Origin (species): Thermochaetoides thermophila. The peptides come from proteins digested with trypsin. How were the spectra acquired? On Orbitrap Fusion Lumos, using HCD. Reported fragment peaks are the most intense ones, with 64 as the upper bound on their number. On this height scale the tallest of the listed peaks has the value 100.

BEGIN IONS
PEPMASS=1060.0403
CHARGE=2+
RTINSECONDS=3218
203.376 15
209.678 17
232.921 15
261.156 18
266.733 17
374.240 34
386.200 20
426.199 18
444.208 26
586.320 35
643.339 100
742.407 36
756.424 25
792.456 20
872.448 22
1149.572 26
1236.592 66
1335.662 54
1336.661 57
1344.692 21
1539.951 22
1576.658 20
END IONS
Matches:
1. LATGGLDGVVSMFEVGPDLGGK [0.90]
PTMs: none | Molecular formula: C93H151N23O31S | Calculated mass: 2118.0667 Da | Backbone bonds with an ion: 7 of 21 | Taxon: Chaetomium thermophilum | Measured neutral mass: 2118.066 Da | Residues the ladder does not order: L1-V9, S11-E14, P17-D18, G20-K22
What each peak is: 261.16 is y3 +GGK | 374.24 is y4 +L | 586.32 is y6 +PD | 643.34 is y7 +G | 742.41 is y8 +V | 1236.59 is y12 | 1335.66 is y13 +V | 1336.66 is y13 13C